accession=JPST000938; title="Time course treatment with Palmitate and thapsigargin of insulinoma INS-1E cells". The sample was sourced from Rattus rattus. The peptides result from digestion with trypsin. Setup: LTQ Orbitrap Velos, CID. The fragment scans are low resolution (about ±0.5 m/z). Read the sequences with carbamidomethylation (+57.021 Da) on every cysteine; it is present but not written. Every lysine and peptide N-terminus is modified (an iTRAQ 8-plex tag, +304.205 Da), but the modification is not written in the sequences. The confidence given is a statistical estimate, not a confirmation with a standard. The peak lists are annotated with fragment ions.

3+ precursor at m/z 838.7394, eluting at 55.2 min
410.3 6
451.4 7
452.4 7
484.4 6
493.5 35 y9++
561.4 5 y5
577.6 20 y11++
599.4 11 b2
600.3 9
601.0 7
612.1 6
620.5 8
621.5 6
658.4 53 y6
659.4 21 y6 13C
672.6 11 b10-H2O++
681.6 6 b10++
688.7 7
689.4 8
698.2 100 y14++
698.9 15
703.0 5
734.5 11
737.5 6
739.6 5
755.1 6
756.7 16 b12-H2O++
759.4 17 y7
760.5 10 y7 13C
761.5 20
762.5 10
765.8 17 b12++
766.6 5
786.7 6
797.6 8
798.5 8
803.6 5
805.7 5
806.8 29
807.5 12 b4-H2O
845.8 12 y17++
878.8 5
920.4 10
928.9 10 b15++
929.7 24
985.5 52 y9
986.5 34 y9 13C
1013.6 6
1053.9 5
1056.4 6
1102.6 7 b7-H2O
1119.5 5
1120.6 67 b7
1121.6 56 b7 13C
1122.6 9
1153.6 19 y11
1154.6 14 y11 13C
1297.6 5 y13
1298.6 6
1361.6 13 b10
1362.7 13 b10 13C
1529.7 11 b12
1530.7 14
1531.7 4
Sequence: M(ox)FPEPPTPGSPAPETPPDSSR - confident
Elemental formula: C103[13C]7H168N27[15N]O37S; Cleavages seen: 9 of 20; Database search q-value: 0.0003; Protein match: Synaptotagmin-5 (Syt5, P47861); Neutral mass: 2513.196 Da